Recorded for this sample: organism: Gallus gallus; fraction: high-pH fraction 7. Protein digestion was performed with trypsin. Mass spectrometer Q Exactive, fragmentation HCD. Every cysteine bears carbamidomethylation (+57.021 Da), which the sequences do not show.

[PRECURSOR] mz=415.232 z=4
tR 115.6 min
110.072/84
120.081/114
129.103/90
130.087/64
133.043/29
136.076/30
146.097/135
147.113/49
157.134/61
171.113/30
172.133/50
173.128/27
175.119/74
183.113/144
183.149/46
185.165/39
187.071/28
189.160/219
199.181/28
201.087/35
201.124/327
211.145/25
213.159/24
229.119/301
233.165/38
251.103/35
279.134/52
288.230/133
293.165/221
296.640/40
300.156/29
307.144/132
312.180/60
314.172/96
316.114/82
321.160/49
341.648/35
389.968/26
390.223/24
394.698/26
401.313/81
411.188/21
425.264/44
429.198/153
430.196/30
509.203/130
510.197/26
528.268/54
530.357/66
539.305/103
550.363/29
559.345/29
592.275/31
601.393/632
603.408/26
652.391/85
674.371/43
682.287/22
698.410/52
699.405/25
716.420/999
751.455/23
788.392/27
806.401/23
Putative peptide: TPLEHDLTVLNIHR 90%
Intensity explained: 11%
Bond coverage: 8 of 13
Protein match: Thioredoxin domain containing 16 (TXNDC16, A0A8V0YXL3)
Position in protein: 234-247
Protein's organism: Gallus gallus
Observed mass: 1656.899 Da
Ions assigned:
ion	m/z
y1	175.119
y2	312.180
y3	425.264
y4	539.305
y5	652.391
y6	751.455
y13 4+	389.968
b7	806.401
b7-H2O	788.392
b7-H2O 2+	394.698
a2	171.113
imm H	110.072
y13 4+ M+1	390.223